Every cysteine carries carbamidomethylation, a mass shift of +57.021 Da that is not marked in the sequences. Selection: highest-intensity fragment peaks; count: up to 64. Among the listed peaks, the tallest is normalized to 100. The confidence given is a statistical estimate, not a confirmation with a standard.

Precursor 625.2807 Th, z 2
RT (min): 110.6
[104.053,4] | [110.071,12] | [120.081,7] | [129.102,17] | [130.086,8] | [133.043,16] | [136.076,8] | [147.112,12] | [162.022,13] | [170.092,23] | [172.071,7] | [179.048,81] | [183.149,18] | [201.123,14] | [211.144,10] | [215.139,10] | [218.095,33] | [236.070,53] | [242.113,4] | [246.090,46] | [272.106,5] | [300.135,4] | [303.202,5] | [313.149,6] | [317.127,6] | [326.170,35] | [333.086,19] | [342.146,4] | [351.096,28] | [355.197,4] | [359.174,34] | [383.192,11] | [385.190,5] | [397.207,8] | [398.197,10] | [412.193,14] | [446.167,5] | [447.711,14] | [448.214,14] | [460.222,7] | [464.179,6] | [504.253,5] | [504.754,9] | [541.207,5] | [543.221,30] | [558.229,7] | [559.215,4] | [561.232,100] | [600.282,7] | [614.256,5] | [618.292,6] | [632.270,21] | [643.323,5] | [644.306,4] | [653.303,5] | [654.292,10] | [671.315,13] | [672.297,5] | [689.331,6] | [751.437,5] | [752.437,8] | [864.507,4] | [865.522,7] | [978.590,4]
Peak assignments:
179.048	y1
236.070	y2
351.096	y3
464.179	y4
561.232	y5
632.270	y6
246.090	b2
359.174	b3
460.222	b4
618.292	b6
689.331	b7
333.086	y3-H2O
446.167	y4-H2O
543.221	y5-H2O
614.256	y6-H2O
342.146	b3-NH3
600.282	b6-H2O
671.315	b7-H2O
672.297	b7-NH3
218.095	a2
183.149	int(PL-CO)
211.144	int(PL)
215.139	int(IT)
326.170	int(PLD)
383.192	int(PLDG)
397.207	int(APLD)
104.053	imm. M
133.043	imm. C(cam)
Possible identities:
- NMITGTAPLDGC (confidence 99%)
Modified residues: only the fixed ones; Calculated mass: 1248.5479 Da; Protein match: Elongation factor Tu, mitochondrial (TUFM, P49411); Neutral mass: 1248.547 Da; Specificity: one end was not made by the enzyme

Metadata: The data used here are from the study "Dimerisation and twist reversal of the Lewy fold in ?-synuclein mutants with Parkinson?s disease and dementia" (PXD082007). The sample was sourced from Homo sapiens. The sample: material: brain; extract: sarkosyl-insoluble fraction; method: label-free LC-MS/MS, Q Exactive Plus. Digestion protease: trypsin. The fragmentation method was HCD.